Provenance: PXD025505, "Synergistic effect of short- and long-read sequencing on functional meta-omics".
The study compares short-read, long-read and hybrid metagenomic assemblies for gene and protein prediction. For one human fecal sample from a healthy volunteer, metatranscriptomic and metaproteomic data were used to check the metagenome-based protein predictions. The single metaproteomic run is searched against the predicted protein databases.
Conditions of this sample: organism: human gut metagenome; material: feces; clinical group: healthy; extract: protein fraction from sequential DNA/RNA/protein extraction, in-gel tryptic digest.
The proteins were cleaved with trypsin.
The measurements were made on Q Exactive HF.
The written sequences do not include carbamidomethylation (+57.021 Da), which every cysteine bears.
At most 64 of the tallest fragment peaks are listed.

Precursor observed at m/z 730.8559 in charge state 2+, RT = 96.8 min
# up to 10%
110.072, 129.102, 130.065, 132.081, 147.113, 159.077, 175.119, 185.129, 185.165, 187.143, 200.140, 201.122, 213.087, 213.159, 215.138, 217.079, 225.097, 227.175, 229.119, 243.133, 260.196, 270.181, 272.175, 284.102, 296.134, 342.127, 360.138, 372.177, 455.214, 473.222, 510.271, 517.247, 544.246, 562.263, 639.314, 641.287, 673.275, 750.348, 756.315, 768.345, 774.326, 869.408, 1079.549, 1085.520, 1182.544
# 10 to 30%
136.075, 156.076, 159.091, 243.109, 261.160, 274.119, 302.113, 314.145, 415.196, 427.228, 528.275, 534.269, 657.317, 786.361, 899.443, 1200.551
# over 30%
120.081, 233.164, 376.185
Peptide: FIDWIEETIASH
Confidence in the match: confident
Next best: -
Calculated monoisotopic mass: 1459.6983 Da
Mass error: -0.8 ppm
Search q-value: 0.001
Peptide ends: one end was not made by the enzyme
Residues the ladder does not order: F1-I2
Labelled peaks: 233.164 is a2; 120.081 is immonium F; 376.185 is b3; 243.109 is y2; 156.076 is y1; 786.361 is y7; 314.145 is y3; 261.160 is b2; 302.113 is int(DW); 159.091 is immonium W; 899.443 is y8; 274.119 is int(DW-CO); 1200.551 is y10; 415.196 is int(IDW); 528.275 is y5; 657.317 is y6; 427.228 is y4; 534.269 is a4; 110.072 is immonium H; 768.345 is y7-H2O; 225.097 is y2-H2O; 562.263 is b4; 1085.520 is y9; 215.138 is int(TI); 229.119 is int(ID); 243.133 is int(IE); 342.127 is int(EET-H2O); 473.222 is int(IEET); 360.138 is int(EET); 201.122 is int(ID-CO); 296.134 is y3-H2O; 1182.544 is y10-H2O; 159.077 is int(AS); 187.143 is int(TI-CO); 372.177 is int(IEE); 185.129 is int(IA)